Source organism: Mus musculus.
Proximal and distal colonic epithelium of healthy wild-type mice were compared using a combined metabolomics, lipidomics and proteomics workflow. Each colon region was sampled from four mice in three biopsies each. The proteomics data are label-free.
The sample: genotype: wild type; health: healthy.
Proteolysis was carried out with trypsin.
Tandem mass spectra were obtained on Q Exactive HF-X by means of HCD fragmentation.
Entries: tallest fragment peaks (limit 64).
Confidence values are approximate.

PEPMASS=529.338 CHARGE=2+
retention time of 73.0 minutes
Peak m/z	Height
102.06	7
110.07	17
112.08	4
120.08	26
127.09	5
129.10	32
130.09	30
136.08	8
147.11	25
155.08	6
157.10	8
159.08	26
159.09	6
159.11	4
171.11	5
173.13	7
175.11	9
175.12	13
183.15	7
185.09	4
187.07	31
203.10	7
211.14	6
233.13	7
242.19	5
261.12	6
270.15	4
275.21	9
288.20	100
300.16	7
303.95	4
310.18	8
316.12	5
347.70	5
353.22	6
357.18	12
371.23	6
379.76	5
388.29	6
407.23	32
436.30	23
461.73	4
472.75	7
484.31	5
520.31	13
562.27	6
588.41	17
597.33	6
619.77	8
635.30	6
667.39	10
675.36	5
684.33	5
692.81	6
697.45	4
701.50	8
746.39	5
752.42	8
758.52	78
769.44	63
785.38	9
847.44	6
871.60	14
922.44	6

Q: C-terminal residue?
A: Lysine, i.e. K.

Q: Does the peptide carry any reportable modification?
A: No, none to report.

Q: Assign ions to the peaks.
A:
m/z 147.11: y1
m/z 275.21: y2
m/z 388.29: y3
m/z 588.41: y5
m/z 701.50: y6
m/z 758.52: y7
m/z 379.76: y7²⁺
m/z 871.60: y8
m/z 436.30: y8²⁺
m/z 187.07: b2
m/z 300.16: b3
m/z 357.18: b4
m/z 129.10: y1-H2O
m/z 130.09: y1-NH3
m/z 159.08: a2
m/z 371.23: int IGIS

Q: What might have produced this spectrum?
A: DAIGISLLKK (prob. 0.99)

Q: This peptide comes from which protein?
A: N-acylneuraminate cytidylyltransferase (Cmas, Q99KK2), residues 305 to 314.